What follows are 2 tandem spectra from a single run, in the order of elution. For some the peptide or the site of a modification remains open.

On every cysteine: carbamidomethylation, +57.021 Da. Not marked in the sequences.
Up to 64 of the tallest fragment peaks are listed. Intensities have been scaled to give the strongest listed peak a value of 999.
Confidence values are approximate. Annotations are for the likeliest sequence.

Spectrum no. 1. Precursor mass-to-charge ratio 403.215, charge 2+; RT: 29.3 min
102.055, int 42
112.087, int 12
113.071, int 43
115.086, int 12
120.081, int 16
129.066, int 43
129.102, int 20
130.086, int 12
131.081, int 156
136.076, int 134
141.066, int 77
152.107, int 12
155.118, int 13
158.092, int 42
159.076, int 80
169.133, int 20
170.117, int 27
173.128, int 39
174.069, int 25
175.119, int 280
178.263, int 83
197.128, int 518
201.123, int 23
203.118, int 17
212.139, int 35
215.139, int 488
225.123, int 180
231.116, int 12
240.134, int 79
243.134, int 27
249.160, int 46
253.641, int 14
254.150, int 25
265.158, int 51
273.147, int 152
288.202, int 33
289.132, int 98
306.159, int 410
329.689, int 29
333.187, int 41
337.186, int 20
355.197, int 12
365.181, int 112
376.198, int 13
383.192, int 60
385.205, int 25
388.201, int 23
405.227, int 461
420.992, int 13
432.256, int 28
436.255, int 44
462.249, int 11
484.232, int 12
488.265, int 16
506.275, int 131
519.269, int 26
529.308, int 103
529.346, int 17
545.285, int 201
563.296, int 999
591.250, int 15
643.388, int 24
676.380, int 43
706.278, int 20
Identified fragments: y1 +R = 175.119 | y2 +M = 306.159 | y3 +V = 405.227 | y4 +T = 506.275 | y4(2+) = 253.641 | y5 +G = 563.296 | y6 +L = 676.380 | b2 +EL = 243.134 | y1-17 = 158.092 | y2-17 = 289.132 | y3-17 = 388.201 | y4-18 = 488.265 | y5-18 = 545.285 | y5-18(2+) = 273.147 | y6-18(2+) = 329.689 | b2-18 = 225.123 | b4-18 = 383.192 | a1 = 102.055 | a2 = 215.139 | int. GT-28 = 131.081 | int. GT-18 = 141.066 | int. GT = 159.076 | int. TV-28 = 173.128 | int. TV = 201.123 | int. VM = 231.116 | immonium R-17 = 112.087
Assignment: ELGTVMR
Confidence in the match: high, 95%
Modifications: none
Calculated mass: 804.4164 Da
Order not shown by the fragments: none

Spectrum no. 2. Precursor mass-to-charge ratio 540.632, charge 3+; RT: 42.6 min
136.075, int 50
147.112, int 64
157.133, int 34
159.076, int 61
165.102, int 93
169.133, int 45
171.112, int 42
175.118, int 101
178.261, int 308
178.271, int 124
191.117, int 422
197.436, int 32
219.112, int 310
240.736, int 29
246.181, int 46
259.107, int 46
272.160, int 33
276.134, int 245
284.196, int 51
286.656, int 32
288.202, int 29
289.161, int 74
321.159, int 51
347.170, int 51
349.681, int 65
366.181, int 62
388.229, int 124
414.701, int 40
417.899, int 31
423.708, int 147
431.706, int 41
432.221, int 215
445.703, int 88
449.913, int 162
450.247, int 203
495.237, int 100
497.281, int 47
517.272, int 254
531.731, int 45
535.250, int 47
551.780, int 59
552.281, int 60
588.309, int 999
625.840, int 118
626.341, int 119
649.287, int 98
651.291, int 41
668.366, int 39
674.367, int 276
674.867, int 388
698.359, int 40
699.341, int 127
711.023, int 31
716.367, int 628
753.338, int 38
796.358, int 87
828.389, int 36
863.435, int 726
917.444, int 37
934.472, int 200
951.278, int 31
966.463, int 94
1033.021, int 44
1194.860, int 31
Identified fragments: none made
Assignment: no confident match
Part of the spectrum fits: FAFQAEVNR [z=2] - y1 = 175.118 | b2 = 219.112 | y2 = 289.161 | b3 = 366.181 | y3 = 388.229 | y4 = 517.272 | y5 = 588.309 | y6 = 716.367 | y7 = 863.435 | y8 = 934.472

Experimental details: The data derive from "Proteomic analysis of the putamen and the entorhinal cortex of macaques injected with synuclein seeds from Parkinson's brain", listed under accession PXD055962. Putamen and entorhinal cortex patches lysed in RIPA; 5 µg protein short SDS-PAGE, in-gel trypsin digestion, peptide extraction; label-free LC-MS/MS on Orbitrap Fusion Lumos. Experimental condition: organism: Papio (baboon). The peptides result from digestion with trypsin. The mass spectrometer used was Orbitrap Fusion Lumos, with HCD as the fragmentation method.